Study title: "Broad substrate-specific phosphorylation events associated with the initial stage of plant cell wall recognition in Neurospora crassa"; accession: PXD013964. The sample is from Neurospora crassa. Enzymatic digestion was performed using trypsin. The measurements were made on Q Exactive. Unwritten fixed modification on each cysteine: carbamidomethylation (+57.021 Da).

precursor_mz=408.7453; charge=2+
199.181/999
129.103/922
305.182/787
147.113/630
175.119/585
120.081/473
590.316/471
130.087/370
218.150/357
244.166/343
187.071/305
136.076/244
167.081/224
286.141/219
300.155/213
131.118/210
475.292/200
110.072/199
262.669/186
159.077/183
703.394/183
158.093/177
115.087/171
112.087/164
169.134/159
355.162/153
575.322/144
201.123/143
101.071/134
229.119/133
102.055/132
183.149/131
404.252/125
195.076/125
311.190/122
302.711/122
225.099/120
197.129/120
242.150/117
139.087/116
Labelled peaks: [(147.11, "y1"), (218.15, "y2"), (305.18, "y3"), (404.25, "y4"), (475.29, "y5"), (590.32, "y6"), (703.39, "y7"), (129.10, "y1-H2O"), (130.09, "y1-NH3"), (201.12, "y2-NH3"), (199.18, "a2"), (286.14, "internal DAV"), (300.16, "internal IDA")]
Peptide matches:
* IIDAVSAK [99%]
Modified residues: none
Chemical formula: C36H65N9O12
Theoretical neutral mass: 815.4753 Da
Share of listed intensity explained: 52%
Bond coverage: 7 of 7
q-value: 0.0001
Species: Neurospora crassa
Order taken from the database: none